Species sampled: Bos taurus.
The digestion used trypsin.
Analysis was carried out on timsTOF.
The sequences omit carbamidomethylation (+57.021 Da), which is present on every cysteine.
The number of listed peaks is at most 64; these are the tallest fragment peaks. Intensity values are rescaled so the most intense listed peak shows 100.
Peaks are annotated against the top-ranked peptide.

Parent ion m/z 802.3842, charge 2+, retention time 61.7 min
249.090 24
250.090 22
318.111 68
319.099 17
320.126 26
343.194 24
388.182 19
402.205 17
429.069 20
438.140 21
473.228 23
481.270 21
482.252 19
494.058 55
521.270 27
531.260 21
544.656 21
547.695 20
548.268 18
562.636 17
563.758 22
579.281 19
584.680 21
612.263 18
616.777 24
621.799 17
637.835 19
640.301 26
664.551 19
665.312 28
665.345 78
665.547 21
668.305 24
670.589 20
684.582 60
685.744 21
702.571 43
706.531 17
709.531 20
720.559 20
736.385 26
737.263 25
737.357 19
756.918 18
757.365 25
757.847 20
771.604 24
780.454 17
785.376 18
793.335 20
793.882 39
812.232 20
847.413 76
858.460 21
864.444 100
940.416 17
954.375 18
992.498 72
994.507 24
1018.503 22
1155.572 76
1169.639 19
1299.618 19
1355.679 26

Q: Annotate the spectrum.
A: {"y5": 665.345, "y6 +A": 736.385, "y7 +Q": 864.444, "y8 +Q": 992.498, "y9 +Y": 1155.572, "y11 +SL": 1355.679, "b2 +M(ox)T": 249.090, "b5 +SLY": 612.263, "y7-NH3": 847.413, "b3-H2O": 318.111, "b5-CH4SO": 548.268, "precursor-NH3(2+)": 793.882}

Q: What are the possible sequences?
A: M(ox)TSLYQQAFEIEK
Match probability: 99%

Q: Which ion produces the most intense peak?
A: The signal at m/z 864.444 corresponds to y7, namely the last 7 residues (QAFEIEK), charge 1+.

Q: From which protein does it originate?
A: RB1-inducible coiled-coil protein 1 (RB1CC1, E1BH45), residues 1157 to 1169.

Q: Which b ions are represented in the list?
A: b2 and b5.